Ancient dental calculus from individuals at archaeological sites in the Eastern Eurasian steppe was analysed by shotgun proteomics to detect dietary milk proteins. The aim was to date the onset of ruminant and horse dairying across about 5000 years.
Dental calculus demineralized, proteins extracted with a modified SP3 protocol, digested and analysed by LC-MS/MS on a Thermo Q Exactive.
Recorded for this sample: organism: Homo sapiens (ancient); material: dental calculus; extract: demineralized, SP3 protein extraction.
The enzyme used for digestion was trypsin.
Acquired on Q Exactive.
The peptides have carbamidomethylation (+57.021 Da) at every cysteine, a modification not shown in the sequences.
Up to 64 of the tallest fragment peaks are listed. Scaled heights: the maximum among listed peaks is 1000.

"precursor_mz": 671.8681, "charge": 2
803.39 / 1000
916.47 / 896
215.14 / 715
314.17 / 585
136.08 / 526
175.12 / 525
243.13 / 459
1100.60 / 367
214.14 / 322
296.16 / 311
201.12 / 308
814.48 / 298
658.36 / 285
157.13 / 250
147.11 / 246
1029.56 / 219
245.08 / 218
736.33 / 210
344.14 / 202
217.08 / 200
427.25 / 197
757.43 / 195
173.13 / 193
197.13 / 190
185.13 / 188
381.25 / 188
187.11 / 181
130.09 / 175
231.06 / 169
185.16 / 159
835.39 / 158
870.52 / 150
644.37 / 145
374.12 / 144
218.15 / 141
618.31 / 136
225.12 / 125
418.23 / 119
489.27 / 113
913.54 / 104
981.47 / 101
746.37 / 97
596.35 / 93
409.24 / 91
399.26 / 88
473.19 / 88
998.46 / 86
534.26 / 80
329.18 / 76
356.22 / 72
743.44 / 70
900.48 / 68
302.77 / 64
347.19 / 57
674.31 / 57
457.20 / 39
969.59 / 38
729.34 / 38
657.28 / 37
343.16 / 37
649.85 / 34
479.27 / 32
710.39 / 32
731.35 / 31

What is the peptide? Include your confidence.
EIAIIGQEAAEAK (prob. 99%)

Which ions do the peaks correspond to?
y1-NH3 (130.09) | y1 (147.11) | int. IA-CO (157.13) | int. IA (185.13) | y2-NH3 (201.12) | a2 (215.14) | y2 (218.15) | b2-H2O (225.12) | b2 (243.13) | b3-H2O (296.16) | b3 (314.17) | y3-H2O (329.18) | int. AAEA (343.16) | y3 (347.19) | a4 (399.26) | b4-H2O (409.24) | y4 (418.23) | b4 (427.25) | y5 (489.27) | y6 (618.31) | y7-NH3 (729.34) | y7 (746.37) | y8 (803.39) | y9 (916.47) | y10 (1029.56) | y11 (1100.60)

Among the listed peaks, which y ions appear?
y1, y2, y3, y4, y5, y6, y7, y8, y9, y10 and y11.